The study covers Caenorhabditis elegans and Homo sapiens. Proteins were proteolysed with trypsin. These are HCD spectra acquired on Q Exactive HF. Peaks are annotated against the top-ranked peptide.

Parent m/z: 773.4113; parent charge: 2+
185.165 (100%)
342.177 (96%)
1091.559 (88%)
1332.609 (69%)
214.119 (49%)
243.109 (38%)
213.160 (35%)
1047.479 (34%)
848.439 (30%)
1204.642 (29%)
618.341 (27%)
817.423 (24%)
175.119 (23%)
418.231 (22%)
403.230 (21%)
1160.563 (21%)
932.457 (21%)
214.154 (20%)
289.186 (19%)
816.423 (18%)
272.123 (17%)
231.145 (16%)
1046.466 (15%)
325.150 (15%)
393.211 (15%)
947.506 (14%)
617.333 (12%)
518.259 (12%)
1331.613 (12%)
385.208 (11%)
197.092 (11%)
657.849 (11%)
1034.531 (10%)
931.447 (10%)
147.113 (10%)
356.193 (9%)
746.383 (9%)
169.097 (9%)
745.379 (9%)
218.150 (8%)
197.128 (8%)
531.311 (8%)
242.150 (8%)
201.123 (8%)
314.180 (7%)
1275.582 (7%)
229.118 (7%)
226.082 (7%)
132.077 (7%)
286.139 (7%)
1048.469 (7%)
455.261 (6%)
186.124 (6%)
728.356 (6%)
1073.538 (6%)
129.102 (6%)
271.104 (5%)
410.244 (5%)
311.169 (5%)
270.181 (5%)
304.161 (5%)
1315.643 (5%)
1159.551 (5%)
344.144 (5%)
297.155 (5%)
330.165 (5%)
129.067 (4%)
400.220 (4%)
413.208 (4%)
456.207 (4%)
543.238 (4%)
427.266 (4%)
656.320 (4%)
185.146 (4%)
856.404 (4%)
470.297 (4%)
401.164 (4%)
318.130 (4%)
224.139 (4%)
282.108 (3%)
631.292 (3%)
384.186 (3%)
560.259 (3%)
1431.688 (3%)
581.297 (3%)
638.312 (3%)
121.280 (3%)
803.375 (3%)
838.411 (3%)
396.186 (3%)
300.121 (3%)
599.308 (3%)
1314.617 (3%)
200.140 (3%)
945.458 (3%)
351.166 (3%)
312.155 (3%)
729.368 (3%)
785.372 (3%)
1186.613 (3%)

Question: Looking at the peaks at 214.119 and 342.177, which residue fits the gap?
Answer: The distance between the peaks is 128.058, which fits the residue mass of glutamine (Q), 128.059.

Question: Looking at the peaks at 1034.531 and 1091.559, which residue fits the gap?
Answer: They sit 57.028 apart, and that matches glycine (G) (residue mass 57.021).

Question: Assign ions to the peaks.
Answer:
| m/z | ion |
|---|---|
| 147.113 | y(1) +K |
| 218.150 | y(2) +A |
| 289.186 | y(3) +A |
| 418.231 | y(4) +E |
| 531.311 | y(5) +I |
| 618.341 | y(6) +S |
| 848.439 | y(8) +TE |
| 947.506 | y(9) +V |
| 1034.531 | y(10) +S |
| 1091.559 | y(11) +G |
| 1204.642 | y(12) +I |
| 214.119 | b(2) +VN |
| 342.177 | b(3) +Q |
| 455.261 | b(4) +I |
| 599.308 | b(6) +GS |
| 129.102 | y(1)-H2O |
| 200.140 | y(2)-H2O |
| 201.123 | y(2)-NH3 |
| 400.220 | y(4)-H2O |
| 729.368 | y(7)-H2O |
| 1073.538 | y(11)-H2O |
| 657.849 | y(13)-H2O++ |
| 197.092 | b(2)-NH3 |
| 325.150 | b(3)-NH3 |
| 581.297 | b(6)-H2O |
| 186.124 | a(2) |
| 314.180 | a(3) |
| 427.266 | a(4) |
| 272.123 | internal EAA |
| 300.121 | internal TES-H2O |
| 312.155 | internal VTE-H2O |
| 318.130 | internal TES |
| 330.165 | internal VTE |
| 356.193 | internal NQI |

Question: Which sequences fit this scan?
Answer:
#1 VNQIGSVTESIEAAK (confident)
Likely also present: LVGDLDDAQVDVER (2+, m/z 772.39): y(1) 175.119, b(2) 213.160, b(3) 270.181, y(2) 304.161, b(4) 385.208, y(3) 403.230, y(4) 518.259, y(6) 745.379, y(7) 816.423, y(8) 931.447, y(10) 1159.551, y(12) 1331.613